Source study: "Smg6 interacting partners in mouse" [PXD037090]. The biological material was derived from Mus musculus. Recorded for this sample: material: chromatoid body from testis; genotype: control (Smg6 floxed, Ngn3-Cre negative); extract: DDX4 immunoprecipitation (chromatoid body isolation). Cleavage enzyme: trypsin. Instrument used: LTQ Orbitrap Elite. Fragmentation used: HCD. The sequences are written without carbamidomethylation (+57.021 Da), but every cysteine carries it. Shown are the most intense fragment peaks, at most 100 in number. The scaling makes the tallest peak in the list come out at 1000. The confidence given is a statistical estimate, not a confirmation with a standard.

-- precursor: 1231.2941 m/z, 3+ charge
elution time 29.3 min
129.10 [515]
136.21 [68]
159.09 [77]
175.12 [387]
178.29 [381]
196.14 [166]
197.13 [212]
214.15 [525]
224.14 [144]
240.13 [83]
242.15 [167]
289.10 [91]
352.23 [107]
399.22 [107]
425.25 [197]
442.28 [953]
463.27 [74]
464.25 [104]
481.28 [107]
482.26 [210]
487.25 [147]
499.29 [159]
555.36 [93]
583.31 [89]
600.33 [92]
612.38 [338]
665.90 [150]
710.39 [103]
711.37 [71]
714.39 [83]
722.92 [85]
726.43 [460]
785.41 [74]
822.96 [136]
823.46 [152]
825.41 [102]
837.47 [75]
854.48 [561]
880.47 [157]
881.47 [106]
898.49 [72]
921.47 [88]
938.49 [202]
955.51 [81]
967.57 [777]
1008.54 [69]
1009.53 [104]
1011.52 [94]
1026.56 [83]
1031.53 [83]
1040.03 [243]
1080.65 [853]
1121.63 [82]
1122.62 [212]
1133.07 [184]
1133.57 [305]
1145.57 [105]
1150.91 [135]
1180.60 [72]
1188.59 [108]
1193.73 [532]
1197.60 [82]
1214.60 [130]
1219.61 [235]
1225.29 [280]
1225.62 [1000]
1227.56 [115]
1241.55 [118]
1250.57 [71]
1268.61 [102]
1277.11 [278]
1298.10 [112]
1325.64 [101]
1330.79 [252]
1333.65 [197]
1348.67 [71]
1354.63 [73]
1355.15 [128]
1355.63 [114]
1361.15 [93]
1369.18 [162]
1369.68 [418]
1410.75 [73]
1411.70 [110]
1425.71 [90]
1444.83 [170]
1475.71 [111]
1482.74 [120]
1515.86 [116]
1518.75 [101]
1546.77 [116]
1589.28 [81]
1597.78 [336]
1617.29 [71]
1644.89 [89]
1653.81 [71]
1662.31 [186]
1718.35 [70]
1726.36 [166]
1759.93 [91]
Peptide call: QIKETGANLAICQWGFDDEANHLLLQNGLPAVR, probability 99%
Mods: only the fixed ones | Elemental formula: C162H255N47O50S | Monoisotopic mass: 3690.8577 Da | Error: +0.8 ppm | Explained intensity: 74% | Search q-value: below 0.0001 | Organism: Mus musculus | Precursor neutral mass: 3690.860 Da | Order taken from the database: Q1-I2, K3-E4, G6-A7, C12-Q13, F16-D17, P30-V32
Peak annotations: 1225.62 [precursor-NH3 3+] | 442.28 [y4] | 1080.65 [y10] | 967.57 [y9] | 854.48 [y8] | 1193.73 [y11] | 214.15 [a2] | 726.43 [y7] | 1369.68 [y24 2+ isotope] | 175.12 [y1] | 612.38 [y6] | 1133.57 [y20 2+ isotope] | 1225.29 [precursor-H2O 3+] | 1277.11 [y22 2+] | 1330.79 [y12] | 1040.03 [y19 2+] | 1122.62 [b11-NH3] | 482.26 [b4-NH3] | 938.49 [b9-NH3] | 1333.65 [y23 2+] | 425.25 [y4-NH3] | 1133.07 [y20 2+] | 1444.83 [y13] | 242.15 [b2] | 1369.18 [y24 2+] | 499.29 [b4] | 880.47 [y16 2+] | 823.46 [y15 2+ isotope] | 665.90 [y12 2+] | 224.14 [b2-H2O] | 822.96 [y15 2+] | 1150.91 [y31 3+] | 1482.74 [y26 2+] | 1241.55 [b22-NH3 2+] | 1546.77 [y28 2+] | 1515.86 [y14] | 1298.10 [b23-NH3 2+] | 1188.59 [y21-NH3 2+] | 352.23 [b3-H2O] | 481.28 [b4-H2O] | 1009.53 [b10-NH3] | 710.39 [b7-H2O] | 825.41 [b8-NH3] | 1268.61 [y22-NH3 2+] | 1011.52 [y18 2+] | 555.36 [y5] | 600.33 [b5] | 1759.93 [y16] | 289.10 [int CQ] | 1425.71 [y25 2+] | 583.31 [b5-NH3] | 1644.89 [y15] | 722.92 [y13 2+] | 1026.56 [b10] | 1031.53 [y19-NH3 2+] | 1121.63 [b11-H2O] | 955.51 [b9] | 159.09 [imm W] | 837.47 [y8-NH3] | 1354.63 [b24-NH3 2+] | 1653.81 [b15-NH3] | 1617.29 [b29-NH3 2+] | 711.37 [b7-NH3] | 1008.54 [b10-H2O]